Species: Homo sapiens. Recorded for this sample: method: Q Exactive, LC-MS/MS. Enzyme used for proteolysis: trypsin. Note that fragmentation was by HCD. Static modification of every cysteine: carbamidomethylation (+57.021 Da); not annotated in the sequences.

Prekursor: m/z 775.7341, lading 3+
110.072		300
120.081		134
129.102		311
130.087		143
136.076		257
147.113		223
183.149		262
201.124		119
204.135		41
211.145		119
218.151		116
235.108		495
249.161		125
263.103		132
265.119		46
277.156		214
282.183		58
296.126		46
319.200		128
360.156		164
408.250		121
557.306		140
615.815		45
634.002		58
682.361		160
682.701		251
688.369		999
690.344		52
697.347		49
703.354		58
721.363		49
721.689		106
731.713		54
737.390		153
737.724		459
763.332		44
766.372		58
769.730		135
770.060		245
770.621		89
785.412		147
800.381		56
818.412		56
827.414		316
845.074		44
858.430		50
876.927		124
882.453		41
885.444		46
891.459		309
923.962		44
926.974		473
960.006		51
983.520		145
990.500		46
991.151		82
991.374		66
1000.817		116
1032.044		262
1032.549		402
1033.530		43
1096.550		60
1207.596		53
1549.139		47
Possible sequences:
* DFPIAKGERQSPVDIDTHTAK: near certain, 99%
Modified residues: none
Monoisotopic mass: 2324.1761 Da
Taxon: Homo sapiens
Order taken from the database: G7-E8, R9-S11, P12-D14, I15-D16, T17-H18
Fragment matches: imm. H 110.072, imm. F 120.081, y1-H2O 129.102, y1-NH3 130.087, y1 147.113, PI-CO internal 183.149, y2-NH3 201.124, PI internal 211.145, y2 218.151, a2 235.108, b2 263.103, PIA internal 282.183, y3 319.200, b3 360.156, y5 557.306, y19^3+ 688.369, y20^3+ 737.390, precursor-H2O^3+ 769.730, precursor-NH3^3+ 770.060, y7 785.412, b15-H2O^2+ 818.412, y15^2+ 827.414, b8 858.430, y16-H2O^2+ 882.453, y16^2+ 891.459, y17^2+ 926.974, y18^2+ 983.520, y19^2+ 1032.044, y19^2+ M+1 1032.549, y10 1096.550